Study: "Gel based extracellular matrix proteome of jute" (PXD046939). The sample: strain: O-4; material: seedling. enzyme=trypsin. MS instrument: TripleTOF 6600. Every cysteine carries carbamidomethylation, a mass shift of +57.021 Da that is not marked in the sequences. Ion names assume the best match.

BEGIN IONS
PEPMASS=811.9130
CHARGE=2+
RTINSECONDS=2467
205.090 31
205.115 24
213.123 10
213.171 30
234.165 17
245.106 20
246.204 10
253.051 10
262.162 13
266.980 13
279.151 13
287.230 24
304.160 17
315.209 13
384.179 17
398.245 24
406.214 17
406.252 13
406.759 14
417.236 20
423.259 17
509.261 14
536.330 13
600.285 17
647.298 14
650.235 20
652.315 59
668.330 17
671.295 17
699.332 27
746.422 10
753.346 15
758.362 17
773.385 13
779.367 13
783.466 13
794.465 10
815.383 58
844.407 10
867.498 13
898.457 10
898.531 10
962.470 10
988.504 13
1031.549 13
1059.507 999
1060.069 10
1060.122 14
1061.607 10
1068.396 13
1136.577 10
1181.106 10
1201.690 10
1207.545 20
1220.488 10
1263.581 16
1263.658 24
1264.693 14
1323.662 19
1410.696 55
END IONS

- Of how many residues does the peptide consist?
  Residue count: 13.

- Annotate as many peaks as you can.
  m/z 304.160: int(VFG)
m/z 417.236: b4
m/z 652.315: y5
m/z 815.383: y6
m/z 962.470: y7
m/z 1059.507: y8
m/z 1263.581: y10
m/z 1410.696: y11

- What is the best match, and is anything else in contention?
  {"IVFGFPFYGYAWR": 0.99}

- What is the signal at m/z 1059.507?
  The annotation at m/z 1059.507 is y8, which stands for the last 8 residues (PFYGYAWR), charge 1+.

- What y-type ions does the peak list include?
  y5, y6, y7, y8, y10 and y11.